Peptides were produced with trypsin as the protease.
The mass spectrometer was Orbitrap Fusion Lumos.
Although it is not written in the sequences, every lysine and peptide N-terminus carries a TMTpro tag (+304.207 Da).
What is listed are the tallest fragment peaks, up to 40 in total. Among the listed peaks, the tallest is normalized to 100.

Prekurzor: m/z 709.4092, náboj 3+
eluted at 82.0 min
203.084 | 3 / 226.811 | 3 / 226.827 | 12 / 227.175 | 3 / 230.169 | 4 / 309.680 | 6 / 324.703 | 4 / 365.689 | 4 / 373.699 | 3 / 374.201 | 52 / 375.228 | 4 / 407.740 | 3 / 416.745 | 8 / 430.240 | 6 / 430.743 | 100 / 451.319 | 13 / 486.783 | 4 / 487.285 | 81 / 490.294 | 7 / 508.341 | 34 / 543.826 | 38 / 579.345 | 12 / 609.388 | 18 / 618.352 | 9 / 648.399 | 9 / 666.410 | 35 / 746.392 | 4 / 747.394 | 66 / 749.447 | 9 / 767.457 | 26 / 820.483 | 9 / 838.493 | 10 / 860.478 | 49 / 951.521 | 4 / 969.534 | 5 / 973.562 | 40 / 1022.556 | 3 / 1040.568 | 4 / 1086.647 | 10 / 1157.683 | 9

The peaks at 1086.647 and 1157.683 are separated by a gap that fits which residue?
Peak-to-peak difference 71.036; matches alanine (A), residue mass 71.037.

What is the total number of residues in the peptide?
It has 15 residues.

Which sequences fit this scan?
GQQEILLAMATGTGK (confidence 99%)

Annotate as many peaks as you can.
b4 (747.394) | b5 (860.478) | b6 (973.562) | y4 (666.410) | y2 (508.341) | y5 (767.457) | y3 (609.388) | y1 (451.319) | y6 (838.493) | b7 (1086.647) | y4-H2O (648.399) | b8 (1157.683) | y5-H2O (749.447) | b3 (618.352) | y6-H2O (820.483) | b2 (490.294) | y7 (969.534) | y5-H2O(2+) (375.228) | y7-H2O (951.521) | y4-H2O(2+) (324.703) | y8 (1040.568) | IL internal (227.175) | y8-H2O (1022.556) | AM internal (203.084)

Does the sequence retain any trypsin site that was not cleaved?
The peptide contains none.

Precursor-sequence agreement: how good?
The error is -0.2 ppm relative to the theoretical m/z of 709.4093.